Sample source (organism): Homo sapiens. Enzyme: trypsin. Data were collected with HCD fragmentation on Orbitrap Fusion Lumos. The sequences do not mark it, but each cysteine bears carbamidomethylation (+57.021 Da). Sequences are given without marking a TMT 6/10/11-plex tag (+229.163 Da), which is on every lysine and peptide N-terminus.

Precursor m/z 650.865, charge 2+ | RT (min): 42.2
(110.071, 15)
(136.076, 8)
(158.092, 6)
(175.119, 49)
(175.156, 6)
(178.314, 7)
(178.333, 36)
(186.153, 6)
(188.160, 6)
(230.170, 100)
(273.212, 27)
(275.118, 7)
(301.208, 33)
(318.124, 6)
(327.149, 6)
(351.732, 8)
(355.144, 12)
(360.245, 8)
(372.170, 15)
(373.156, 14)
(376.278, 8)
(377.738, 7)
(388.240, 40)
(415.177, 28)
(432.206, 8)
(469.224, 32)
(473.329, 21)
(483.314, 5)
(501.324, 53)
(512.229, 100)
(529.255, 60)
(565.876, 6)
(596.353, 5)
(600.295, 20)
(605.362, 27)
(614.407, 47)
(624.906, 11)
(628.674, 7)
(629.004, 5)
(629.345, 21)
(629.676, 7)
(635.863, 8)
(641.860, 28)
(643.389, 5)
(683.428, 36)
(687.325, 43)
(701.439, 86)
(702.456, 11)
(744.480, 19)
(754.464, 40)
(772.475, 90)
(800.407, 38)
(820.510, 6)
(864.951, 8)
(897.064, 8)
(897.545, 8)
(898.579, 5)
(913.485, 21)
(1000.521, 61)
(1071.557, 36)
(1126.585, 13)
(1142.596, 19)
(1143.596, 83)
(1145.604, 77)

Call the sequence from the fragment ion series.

The precursor ion (m/z 650.865, charge 2+) has a neutral mass of 1299.715 Da.

The y series goes from the C-terminus, and its starting value is water plus a proton (19.018):
y1 175.119: +156.101 = R
y3 432.206: +257.087 = a mass that would fit C(+57.02) + P, or E + Q
y4 529.255: +97.049 = P
y5 600.295: +71.040 = A
y6 687.325: +87.030 = S
y7 800.407: +113.082 = L/I
y8 913.485: +113.078 = L/I
y9 1000.521: +87.036 = S
Remainder from the last y ion to MH+: 300.20 = A with the terminal +229.16

The b-ion series, read from the N-terminus, with a start of 1.007 (one proton):
b1 301.208: +300.201 = A with the terminal +229.16
b2 388.240: +87.032 = S
b3 501.324: +113.084 = L/I
b4 614.407: +113.083 = L/I
b5 701.439: +87.032 = S
b6 772.475: +71.036 = A

From these steps alone: ASLLSAP(257.087 Da)R. L = Leu or Ile.

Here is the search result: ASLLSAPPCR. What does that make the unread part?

257.087 Da is PC(cam), whose residues add up to 257.083.
Peptide mass: 1299.717 Da (calculated).

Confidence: 0.99
Assignments: [(175.119, "y1"), (432.206, "y3"), (529.255, "y4"), (600.295, "y5"), (687.325, "y6"), (800.407, "y7"), (913.485, "y8"), (1000.521, "y9"), (301.208, "b1"), (388.240, "b2"), (501.324, "b3"), (614.407, "b4"), (701.439, "b5"), (772.475, "b6"), (158.092, "y1-NH3"), (318.124, "y2-NH3"), (415.177, "y3-NH3"), (512.229, "y4-NH3"), (483.314, "b3-H2O"), (683.428, "b5-H2O"), (754.464, "b6-H2O"), (273.212, "a1"), (360.245, "a2"), (473.329, "a3"), (744.480, "a6"), (641.860, "precursor-H2O 2+"), (355.144, "int PPC"), (230.170, "cleaved tag")]